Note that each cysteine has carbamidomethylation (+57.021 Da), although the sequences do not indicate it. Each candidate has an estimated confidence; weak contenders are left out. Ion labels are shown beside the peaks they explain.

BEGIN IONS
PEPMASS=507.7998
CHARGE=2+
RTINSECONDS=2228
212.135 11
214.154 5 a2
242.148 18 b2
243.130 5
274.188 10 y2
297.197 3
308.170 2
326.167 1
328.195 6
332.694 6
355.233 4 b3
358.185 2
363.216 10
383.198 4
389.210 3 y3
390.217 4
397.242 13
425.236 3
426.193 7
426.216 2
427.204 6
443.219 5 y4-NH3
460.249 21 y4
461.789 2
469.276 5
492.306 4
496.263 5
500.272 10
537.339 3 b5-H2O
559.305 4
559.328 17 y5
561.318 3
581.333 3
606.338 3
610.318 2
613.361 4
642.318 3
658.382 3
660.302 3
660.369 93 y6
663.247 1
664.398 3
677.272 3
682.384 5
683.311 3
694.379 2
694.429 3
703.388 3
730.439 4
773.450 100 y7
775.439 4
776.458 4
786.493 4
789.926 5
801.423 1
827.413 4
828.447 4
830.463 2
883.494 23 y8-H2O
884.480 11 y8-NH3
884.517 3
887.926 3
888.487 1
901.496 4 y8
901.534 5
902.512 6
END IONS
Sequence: IQITVADVR (near certain, 99%)
Modified residues: none
Formula: C44H79N13O14
Monoisotopic mass: 1013.5869 Da
Mass error: -1.9 ppm
Explained intensity: 59%
Bond coverage: 7 of 8
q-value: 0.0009
Organism: Caulobacter vibrioides
Neutral mass: 1013.585 Da
Specificity: one end was not made by the enzyme
Residues whose order the peaks leave open: V8-R9

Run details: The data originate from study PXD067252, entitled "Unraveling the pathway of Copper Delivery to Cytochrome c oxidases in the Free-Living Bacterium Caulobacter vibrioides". The sample was taken from Caulobacter vibrioides NA1000. Digestion protease: trypsin. Spectrometer: timsTOF Pro.